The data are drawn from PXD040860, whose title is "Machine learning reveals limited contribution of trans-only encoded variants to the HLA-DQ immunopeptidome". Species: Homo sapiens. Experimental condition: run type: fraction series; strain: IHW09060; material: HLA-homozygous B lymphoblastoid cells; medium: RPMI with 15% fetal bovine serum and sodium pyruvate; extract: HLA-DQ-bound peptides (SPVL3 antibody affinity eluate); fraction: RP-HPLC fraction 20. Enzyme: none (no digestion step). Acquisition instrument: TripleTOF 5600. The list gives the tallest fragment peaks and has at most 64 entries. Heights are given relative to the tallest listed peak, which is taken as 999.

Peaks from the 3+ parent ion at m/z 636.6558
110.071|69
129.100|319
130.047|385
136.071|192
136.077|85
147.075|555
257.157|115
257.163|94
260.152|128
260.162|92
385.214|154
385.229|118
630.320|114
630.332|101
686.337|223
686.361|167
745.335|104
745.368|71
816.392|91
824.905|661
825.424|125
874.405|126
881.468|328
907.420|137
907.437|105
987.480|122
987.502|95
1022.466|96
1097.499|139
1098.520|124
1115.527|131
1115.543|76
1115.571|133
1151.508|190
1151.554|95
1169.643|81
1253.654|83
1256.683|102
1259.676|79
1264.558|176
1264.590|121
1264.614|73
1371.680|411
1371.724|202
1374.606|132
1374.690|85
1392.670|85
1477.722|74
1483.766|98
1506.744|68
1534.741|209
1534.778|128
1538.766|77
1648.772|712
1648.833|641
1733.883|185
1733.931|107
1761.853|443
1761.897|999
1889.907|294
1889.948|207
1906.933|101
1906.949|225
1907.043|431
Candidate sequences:
#1 AGKQLEDGRTLSDYNIQ (high, 99%)
Molecular formula: C80H130N24O30 | Precursor error: +3.7 ppm | Intensity explained: 45% | Bond coverage: 8 of 16
Assigned peaks:
110.071|69 (?)
129.100|319 (?)
130.047|385 (y1-NH3+)
136.071|192 (?)
136.077|85 (immonium Y)
147.075|555 (y1+)
257.157|115 (?)
257.163|94 (b3+)
260.152|128 (?)
260.162|92 (y2+)
385.214|154 (b4+)
385.229|118 (?)
630.320|114 (?)
630.332|101 (?)
686.337|223 (b13++)
686.361|167 (?)
745.335|104 (?)
745.368|71 (?)
816.392|91 (b15-NH3++)
824.905|661 (b15++)
825.424|125 (?)
874.405|126 (?)
881.468|328 (b16++)
907.420|137 (?)
907.437|105 (?)
987.480|122 (?)
987.502|95 (?)
1022.466|96 (?)
1097.499|139 (?)
1098.520|124 (?)
1115.527|131 (?)
1115.543|76 (?)
1115.571|133 (?)
1151.508|190 (?)
1151.554|95 (?)
1169.643|81 (b11+)
1253.654|83 (?)
1256.683|102 (b12+)
1259.676|79 (?)
1264.558|176 (?)
1264.590|121 (y11-NH3+)
1264.614|73 (?)
1371.680|411 (b13+)
1371.724|202 (?)
1374.606|132 (?)
1374.690|85 (?)
1392.670|85 (y12-H2O+)
1477.722|74 (?)
1483.766|98 (?)
1506.744|68 (y13-NH3+)
1534.741|209 (b14+)
1534.778|128 (?)
1538.766|77 (?)
1648.772|712 (b15+)
1648.833|641 (?)
1733.883|185 (a16+)
1733.931|107 (?)
1761.853|443 (?)
1761.897|999 (b16+)
1889.907|294 (?)
1889.948|207 (?)
1906.933|101 (?)
1906.949|225 (?)
1907.043|431 (?)